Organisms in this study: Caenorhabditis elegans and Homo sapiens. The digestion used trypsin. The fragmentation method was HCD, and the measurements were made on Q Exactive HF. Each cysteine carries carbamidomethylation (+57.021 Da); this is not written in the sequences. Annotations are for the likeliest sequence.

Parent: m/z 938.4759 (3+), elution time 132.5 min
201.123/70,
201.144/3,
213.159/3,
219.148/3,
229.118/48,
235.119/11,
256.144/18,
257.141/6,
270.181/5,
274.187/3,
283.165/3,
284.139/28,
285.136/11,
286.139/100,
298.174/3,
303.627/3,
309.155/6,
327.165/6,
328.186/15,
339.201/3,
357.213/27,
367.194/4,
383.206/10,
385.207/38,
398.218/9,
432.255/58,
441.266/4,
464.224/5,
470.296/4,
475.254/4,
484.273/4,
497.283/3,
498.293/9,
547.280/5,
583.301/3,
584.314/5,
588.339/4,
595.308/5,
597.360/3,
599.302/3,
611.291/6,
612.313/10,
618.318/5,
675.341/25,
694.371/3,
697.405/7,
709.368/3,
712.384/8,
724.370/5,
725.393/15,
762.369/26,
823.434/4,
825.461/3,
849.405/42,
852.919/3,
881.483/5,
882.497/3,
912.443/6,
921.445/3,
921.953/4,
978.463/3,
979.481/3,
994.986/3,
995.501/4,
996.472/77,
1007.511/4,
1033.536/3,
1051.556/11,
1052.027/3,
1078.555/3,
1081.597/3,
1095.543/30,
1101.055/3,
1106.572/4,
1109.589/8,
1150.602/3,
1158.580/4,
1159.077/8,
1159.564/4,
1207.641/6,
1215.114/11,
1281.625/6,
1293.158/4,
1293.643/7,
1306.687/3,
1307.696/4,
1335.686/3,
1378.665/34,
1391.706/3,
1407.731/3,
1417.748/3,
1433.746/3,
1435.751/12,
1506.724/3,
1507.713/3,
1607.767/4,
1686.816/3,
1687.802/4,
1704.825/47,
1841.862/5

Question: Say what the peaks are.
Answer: 201.123 (a2+) | 213.159 (internal VL) | 229.118 (b2+) | 235.119 (internal HP) | 256.144 (internal PW-CO) | 270.181 (internal LGV) | 274.187 (y2+) | 284.139 (internal PW) | 285.136 (internal FH) | 286.139 (b3+) | 309.155 (internal PTQ-H2O) | 327.165 (internal PTQ) | 328.186 (internal VLD) | 357.213 (a4+) | 367.194 (b4-H2O+) | 383.206 (internal PWV) | 385.207 (b4+) | 398.218 (internal IFH) | 432.255 (y4+) | 441.266 (internal LDVI) | 464.224 (internal HPTQ) | 470.296 (a5+) | 475.254 (internal DVIF) | 497.283 (internal VIFH) | 498.293 (b5+) | 547.280 (y5+) | 595.308 (b6-H2O+) | 618.318 (y6+) | 675.341 (y7+) | 694.371 (b7-H2O+) | 709.368 (b13-H2O++) | 712.384 (b7+) | 762.369 (y8+) | 825.461 (b8+) | 849.405 (y9+) | 852.919 (y16++) | 912.443 (y17-H2O++) | 921.445 (y17++) | 921.953 (y17++ iso1) | 978.463 (y10-H2O+) | 994.986 (y18++) | 996.472 (y10+) | 1081.597 (a10+) | 1095.543 (y11+) | 1101.055 (y20++) | 1109.589 (b10+) | 1158.580 (y21++) | 1159.077 (y21++ iso1) | 1215.114 (y22++) | 1281.625 (y12+) | 1293.158 (y24++) | 1307.696 (b12+) | 1378.665 (y13+) | 1417.748 (b13-H2O+) | 1435.751 (b13+) | 1506.724 (y14+) | 1607.767 (y15+) | 1686.816 (y16-H2O+) | 1687.802 (y16-NH3+) | 1704.825 (y16+) | 1841.862 (y17+)

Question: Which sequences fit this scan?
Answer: DLGVLDVIFHPTQPWVFSSGADGTVR
Assignment confidence: 0.99

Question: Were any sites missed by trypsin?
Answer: The peptide contains none.

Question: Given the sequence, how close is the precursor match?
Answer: Computed m/z 938.4801, giving -4.5 ppm error.